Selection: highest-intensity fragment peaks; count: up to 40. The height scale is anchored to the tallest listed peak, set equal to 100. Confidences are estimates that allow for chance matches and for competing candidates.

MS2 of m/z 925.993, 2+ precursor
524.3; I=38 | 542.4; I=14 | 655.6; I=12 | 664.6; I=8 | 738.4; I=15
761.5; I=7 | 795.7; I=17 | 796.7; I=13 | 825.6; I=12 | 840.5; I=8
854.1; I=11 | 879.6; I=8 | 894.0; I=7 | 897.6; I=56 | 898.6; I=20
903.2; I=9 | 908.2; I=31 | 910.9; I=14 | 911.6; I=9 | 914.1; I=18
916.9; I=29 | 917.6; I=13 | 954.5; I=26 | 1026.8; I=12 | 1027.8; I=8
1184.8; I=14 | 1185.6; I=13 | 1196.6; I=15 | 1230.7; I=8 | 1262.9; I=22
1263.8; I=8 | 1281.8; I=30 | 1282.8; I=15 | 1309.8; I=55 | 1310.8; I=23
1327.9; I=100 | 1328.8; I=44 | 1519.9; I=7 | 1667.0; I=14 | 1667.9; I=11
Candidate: SGGGVR[+10.0083]PGFEGGQLPLFR[+10.0083], very strong, 99%
Elemental formula: C70[13C]12H127N17[15N]8O23 | Calculated mass: 1849.9702 Da | Intensity explained: 72% | Backbone bonds with an ion: 10 of 17 | Protein: Large ribosomal subunit protein uL15 (rplO, A6QJ73) | Residues: 42-59 | Taxon: Staphylococcus aureus | Neutral mass: 1849.971 Da
Explained peaks: 524.3 [b(6)] | 542.4 [y(4)] | 655.6 [y(5)] | 664.6 [y(12) 2+] | 825.6 [y(15) 2+ or b(9)] | 840.5 [y(7)] | 854.1 [y(16) 2+] | 879.6 [y(8)-H2O] | 897.6 [y(8)] | 898.6 [y(8) isotope] | 916.9 [p-H2O 2+] | 954.5 [b(10)] | 1026.8 [y(9)] | 1027.8 [y(9) isotope] | 1196.6 [b(13)] | 1230.7 [y(11)] | 1281.8 [a(14)] | 1309.8 [b(14)] | 1310.8 [b(14) isotope] | 1327.9 [y(12)] | 1328.8 [y(12) isotope] | 1519.9 [b(16)] | 1667.0 [b(17)] | 1667.9 [b(17) isotope]

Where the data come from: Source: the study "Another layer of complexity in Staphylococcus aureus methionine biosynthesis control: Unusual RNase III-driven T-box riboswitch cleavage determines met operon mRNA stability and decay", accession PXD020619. Sample: Staphylococcus aureus subsp. aureus str. Newman. Digestion was done with trypsin. Tandem mass spectra were obtained by CID. Fragment masses are of low resolution, good to about 0.5 m/z.